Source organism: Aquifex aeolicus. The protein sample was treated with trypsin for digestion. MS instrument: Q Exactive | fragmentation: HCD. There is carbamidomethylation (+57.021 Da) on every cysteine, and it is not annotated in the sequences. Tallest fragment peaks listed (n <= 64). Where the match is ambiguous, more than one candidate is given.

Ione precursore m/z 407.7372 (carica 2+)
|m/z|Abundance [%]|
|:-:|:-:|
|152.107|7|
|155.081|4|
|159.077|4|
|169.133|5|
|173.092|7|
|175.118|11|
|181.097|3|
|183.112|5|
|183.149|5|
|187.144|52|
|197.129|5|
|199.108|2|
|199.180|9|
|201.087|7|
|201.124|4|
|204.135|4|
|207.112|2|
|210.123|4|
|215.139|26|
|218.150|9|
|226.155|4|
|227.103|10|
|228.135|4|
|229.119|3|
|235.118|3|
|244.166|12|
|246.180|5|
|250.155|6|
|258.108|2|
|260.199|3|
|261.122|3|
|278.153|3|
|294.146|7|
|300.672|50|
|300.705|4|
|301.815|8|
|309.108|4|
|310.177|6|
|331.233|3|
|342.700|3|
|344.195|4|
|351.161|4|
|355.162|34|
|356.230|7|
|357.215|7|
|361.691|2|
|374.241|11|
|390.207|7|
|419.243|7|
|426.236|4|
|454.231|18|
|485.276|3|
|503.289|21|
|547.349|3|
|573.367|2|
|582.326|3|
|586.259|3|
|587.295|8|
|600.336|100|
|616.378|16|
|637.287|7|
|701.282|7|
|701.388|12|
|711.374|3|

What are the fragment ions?
y2 +VK = 246.180, y3 +Q = 374.241, y5 +PE = 600.336, y5++ = 300.672, y6 +T = 701.388, b2 +IT = 215.139, y3-H2O = 356.230, y3-NH3 = 357.215, y4-H2O = 485.276, y5-H2O = 582.326, b2-H2O = 197.129, a2 = 187.144, int. TP-H2O = 181.097, int. TP = 199.108, int. PE = 227.103, int. QV = 228.135, int. EQ = 258.108, int. PEQ = 355.162, int. PEQV = 454.231

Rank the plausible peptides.
ITPEQVK
Certainty: 95%

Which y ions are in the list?
y2, y3, y5 and y6.

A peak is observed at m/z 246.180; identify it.
m/z 246.180 represents y2, namely the last 2 residues (VK), charge 1+.

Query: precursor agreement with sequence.
Calculated m/z: 407.7371; error: +0.3 ppm.